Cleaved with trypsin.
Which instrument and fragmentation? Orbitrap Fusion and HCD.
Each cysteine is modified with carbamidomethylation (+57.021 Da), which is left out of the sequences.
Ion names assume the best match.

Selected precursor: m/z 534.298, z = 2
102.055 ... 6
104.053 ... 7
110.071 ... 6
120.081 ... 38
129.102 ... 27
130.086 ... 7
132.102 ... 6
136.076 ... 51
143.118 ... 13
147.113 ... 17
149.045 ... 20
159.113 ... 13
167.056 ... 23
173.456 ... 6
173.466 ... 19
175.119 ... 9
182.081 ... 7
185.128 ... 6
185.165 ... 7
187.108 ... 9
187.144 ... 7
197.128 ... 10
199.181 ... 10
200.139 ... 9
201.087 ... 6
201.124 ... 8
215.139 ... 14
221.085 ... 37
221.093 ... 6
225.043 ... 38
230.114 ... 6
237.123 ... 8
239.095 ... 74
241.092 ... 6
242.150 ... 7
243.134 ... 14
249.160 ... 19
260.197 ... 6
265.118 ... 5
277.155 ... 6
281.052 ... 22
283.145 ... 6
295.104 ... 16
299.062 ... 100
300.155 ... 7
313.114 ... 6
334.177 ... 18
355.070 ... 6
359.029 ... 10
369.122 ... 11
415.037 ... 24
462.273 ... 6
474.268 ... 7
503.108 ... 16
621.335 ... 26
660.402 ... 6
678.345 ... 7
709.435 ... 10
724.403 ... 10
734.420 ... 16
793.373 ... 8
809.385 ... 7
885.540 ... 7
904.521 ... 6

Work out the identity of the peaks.
147.11 y1
474.27 y5
621.34 y6
734.42 y7
904.52 y9
221.09 b2
334.18 b3
129.10 y1-H2O
130.09 y1-NH3
120.08 immonium F
136.08 immonium Y

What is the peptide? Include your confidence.
YGLIFAGAQK
Est. probability: 95%

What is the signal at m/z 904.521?
The peak at m/z 904.521 is assigned to y9, which represents the last 9 residues (GLIFAGAQK), charge 1+.

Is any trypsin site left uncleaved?
No.

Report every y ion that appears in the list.
y1, y5, y6, y7 and y9.

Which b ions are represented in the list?
b2 and b3.